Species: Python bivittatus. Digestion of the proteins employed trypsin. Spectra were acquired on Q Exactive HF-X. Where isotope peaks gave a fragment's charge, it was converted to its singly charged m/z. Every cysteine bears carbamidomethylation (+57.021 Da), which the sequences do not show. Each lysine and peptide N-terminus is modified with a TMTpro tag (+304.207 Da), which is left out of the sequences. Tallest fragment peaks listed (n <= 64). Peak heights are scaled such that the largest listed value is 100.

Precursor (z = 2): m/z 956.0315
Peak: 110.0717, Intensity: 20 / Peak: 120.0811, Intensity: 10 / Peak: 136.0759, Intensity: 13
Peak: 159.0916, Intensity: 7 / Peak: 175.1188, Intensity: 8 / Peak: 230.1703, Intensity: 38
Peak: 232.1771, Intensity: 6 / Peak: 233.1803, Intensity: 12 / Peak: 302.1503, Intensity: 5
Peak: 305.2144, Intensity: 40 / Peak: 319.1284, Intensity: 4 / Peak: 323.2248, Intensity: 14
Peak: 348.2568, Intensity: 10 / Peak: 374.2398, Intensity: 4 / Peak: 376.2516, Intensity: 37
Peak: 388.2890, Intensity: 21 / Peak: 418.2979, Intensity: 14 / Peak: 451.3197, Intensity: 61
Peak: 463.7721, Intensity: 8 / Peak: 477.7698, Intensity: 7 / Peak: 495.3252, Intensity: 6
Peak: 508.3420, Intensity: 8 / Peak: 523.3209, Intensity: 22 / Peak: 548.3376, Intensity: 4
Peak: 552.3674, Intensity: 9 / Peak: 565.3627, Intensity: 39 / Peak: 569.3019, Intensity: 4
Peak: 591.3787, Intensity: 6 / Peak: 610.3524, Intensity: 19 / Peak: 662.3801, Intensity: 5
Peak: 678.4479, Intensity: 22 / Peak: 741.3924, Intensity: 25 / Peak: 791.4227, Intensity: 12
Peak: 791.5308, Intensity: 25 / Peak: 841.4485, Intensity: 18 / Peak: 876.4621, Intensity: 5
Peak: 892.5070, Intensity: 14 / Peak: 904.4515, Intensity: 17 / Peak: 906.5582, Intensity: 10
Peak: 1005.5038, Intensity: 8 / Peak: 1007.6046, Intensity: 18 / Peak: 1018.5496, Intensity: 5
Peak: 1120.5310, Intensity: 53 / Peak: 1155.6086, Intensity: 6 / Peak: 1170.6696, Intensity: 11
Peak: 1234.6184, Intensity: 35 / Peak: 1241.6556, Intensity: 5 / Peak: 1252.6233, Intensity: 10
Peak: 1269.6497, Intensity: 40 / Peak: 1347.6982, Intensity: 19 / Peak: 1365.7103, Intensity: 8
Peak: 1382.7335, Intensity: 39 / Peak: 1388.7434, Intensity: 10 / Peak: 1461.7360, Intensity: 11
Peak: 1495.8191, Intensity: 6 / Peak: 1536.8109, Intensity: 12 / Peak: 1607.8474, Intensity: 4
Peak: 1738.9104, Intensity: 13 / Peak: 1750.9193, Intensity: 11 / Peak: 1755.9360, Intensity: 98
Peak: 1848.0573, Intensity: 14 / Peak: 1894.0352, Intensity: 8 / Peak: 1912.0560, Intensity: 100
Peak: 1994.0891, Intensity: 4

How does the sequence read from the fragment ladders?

The precursor appears at m/z 956.0315 with charge 2+; its neutral mass is 1910.048 Da.

Take water plus a proton (19.018) as the start and read the y series from the C-terminus:
y1 451.3197: +432.3019 = K(+304.21)
y2 565.3627: +114.0430 = N
y3 678.4479: +113.0852 = L/I
y4 791.5308: +113.0829 = L/I
y5 906.5582: +115.0274 = D
y6 1007.6046: +101.0464 = T
y7 1170.6696: +163.0650 = Y
y9 1388.7434: +218.0738 = possibly A + M(+15.99), or M + S
Mass difference, last y ion to MH+: 522.31 = possibly A + F, after taking off the terminal +304.21

b ladder, starting at 1.007 for a proton, read from the N-terminus:
b1 376.2516: +375.2443 = A with the terminal +304.21
b2 523.3209: +147.0693 = F
b3 610.3524: +87.0315 = S
b4 741.3924: +131.0400 = M
b5 904.4515: +163.0591 = Y
b6 1005.5038: +101.0523 = T
b7 1120.5310: +115.0272 = D

AFSMYTDLLNK matches; calculated mass 1910.047 Da. The masses do not tell L from I, so that choice is not read from the ladders.

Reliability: 99%
Labelled peaks:
451.3197 y1
1120.5310 b7
305.2144 intact tag
565.3627 y2
376.2516 b1
791.5308 y4
741.3924 b4
678.4479 y3
523.3209 b2
610.3524 b3
1007.6046 y6
904.4515 b5
136.0759 immonium Y
1170.6696 y7
120.0811 immonium F
1388.7434 y9
348.2568 a1
906.5582 y5
1005.5038 b6
495.3252 a2
876.4621 a5
548.3376 y2-17